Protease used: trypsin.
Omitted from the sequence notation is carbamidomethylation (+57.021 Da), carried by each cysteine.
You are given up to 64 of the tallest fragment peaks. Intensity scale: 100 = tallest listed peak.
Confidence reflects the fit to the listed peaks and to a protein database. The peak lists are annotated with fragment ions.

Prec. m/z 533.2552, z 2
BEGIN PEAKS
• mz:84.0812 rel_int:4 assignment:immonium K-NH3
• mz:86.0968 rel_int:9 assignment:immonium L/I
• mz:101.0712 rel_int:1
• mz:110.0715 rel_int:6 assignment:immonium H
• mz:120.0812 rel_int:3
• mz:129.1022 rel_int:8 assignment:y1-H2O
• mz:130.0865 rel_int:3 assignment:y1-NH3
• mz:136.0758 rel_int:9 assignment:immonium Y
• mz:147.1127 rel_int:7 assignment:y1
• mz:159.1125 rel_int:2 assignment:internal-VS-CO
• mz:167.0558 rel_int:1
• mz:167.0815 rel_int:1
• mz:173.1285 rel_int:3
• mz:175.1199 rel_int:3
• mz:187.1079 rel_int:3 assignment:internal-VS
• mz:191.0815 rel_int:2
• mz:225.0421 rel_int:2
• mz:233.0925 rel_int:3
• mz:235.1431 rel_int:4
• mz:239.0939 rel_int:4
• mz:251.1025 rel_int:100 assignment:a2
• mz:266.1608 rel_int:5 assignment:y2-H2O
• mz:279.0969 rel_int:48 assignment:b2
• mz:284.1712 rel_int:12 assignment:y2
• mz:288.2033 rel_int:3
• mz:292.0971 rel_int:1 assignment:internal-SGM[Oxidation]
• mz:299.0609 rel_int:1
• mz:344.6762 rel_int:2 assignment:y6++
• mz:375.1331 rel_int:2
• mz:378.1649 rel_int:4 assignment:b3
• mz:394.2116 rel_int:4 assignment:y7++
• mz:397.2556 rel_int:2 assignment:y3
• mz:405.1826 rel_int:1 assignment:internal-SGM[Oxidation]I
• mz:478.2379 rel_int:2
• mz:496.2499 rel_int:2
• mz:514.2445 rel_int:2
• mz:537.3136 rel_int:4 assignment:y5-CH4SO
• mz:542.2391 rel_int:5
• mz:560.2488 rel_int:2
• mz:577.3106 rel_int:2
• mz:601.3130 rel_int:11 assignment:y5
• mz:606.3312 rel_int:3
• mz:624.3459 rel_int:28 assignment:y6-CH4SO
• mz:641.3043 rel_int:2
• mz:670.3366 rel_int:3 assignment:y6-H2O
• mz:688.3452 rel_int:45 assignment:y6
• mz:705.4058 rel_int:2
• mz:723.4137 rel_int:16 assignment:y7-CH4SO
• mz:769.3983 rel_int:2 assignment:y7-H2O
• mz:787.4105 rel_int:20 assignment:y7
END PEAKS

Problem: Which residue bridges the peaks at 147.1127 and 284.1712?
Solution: The two peaks differ by 137.0585; this matches histidine (H), residue mass 137.0589.

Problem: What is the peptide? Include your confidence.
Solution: DYVSGM[Oxidation]IHK
Confidence in the match: very high

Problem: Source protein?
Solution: fumarate reductase (NADH) (SMACR_05782, A0A8S8ZKZ3), residues 293 to 301.

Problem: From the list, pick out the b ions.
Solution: b2 and b3.

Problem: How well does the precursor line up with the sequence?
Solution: Theory gives m/z 533.2553; the error is then -0.2 ppm.